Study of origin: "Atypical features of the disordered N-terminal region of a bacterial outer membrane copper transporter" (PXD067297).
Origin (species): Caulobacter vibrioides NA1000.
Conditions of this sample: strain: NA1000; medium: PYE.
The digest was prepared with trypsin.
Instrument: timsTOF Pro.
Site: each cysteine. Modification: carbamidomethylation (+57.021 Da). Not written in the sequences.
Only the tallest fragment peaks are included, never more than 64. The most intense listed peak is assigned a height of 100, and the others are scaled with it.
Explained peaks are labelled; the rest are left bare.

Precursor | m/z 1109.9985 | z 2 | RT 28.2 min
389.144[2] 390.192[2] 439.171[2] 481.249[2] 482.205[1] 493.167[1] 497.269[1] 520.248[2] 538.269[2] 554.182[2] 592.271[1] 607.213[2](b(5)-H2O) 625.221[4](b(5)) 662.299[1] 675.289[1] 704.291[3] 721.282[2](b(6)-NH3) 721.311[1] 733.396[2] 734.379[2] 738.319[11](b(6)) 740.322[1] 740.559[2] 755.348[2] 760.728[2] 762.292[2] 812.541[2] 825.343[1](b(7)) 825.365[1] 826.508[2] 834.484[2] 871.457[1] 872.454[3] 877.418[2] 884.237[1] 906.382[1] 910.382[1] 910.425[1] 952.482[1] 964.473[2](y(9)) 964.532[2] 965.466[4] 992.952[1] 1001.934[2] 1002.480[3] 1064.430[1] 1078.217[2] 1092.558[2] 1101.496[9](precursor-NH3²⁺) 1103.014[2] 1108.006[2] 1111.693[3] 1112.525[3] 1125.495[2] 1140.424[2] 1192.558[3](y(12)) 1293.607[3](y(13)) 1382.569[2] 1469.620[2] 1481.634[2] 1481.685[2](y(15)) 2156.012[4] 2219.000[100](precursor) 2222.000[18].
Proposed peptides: {"AM[Oxidation]QYDLSTTGGNSGSPVFNEK": "90%"}
Mods: oxidation on M2 | Formula: C93H143N25O36S | Calculated mass: 2217.9848 Da | Matched intensity: 55% | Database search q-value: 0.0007 | Source protein: Glutamyl endopeptidase (sspA, P0C1U8) | Position in protein: 225-245 | Species: Staphylococcus aureus | Order not fixed by the main ion series: A1-D5, G10-N12, S13-K21